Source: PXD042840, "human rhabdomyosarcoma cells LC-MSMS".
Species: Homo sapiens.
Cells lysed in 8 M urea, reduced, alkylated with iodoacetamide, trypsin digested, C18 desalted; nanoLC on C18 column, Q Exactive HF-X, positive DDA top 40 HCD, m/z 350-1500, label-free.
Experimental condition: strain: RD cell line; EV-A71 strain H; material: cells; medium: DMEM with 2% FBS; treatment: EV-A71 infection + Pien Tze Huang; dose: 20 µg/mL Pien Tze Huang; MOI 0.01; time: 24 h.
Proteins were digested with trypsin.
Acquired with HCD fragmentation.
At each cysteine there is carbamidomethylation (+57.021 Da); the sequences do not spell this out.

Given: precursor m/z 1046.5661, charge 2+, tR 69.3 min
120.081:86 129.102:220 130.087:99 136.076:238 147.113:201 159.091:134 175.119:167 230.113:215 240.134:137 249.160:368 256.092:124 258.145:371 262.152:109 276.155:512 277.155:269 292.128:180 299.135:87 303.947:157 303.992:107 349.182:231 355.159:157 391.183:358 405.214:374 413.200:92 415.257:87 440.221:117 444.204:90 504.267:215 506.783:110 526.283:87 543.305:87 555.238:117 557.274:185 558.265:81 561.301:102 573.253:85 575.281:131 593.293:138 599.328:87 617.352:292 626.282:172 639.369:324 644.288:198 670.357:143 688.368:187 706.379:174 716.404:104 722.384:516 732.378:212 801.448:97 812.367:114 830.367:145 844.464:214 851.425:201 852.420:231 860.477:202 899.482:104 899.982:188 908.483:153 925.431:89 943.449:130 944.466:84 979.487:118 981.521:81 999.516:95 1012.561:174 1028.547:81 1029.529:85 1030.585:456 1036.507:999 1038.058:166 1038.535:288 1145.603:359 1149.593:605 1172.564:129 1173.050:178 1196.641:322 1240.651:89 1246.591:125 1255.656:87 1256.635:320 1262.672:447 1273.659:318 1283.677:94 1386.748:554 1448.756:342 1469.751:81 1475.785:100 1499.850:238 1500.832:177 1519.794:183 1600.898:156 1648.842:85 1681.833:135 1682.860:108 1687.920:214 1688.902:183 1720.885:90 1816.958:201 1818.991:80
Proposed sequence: LYQSTLLQDGLKDLLDEK, probability 99%
Modified residues: none | Mass error: +3.7 ppm | Bond coverage: 15 of 17 | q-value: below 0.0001 | Protein match: Kelch-like protein 41 (KLHL41, O60662) | Organism: Homo sapiens | Precursor neutral mass: 2091.118 Da | Residues whose order the peaks leave open: L1-Y2, G10-L11
What each peak is:
1386.748: y12
276.155: y2
1030.585: y9
405.214: b3
258.145: y2-18
249.160: a2
1145.603: y10
391.183: y3
1256.635: y11-17
1273.659: y11
617.352: y5
277.155: b2
136.076: immonium Y
1499.850: y13
129.102: y1-18
504.267: y4
844.464: y15(2+)
1687.920: y15
732.378: y6
860.477: y7
147.113: y1
1816.958: b16
899.982: b16-18(2+)
688.368: b6-18
292.128: internal YQ
1012.561: y9-18
706.379: b6
1038.058: prec-17(2+)
1600.898: y14
908.483: y16(2+)
593.293: b5
575.281: b5-18
506.783: y9-18(2+)
899.482: y16-18(2+)
1475.785: b13
130.087: y1-17
801.448: b7-18
415.257: internal STLL
1255.656: y11-18
981.521: y17-17(2+)
Likely interfering peptide: DASVAEAWLLGQEPYLSSR [z=2] - y1 175.119, y2 262.152, y3 349.182, b6 573.253, b7 644.288, y6 722.384, b8 830.367, y7 851.425, b9 943.449, y8 979.487, y9 1036.507, y10 1149.593, y11 1262.672, y12 1448.756, y13 1519.794, y14 1648.842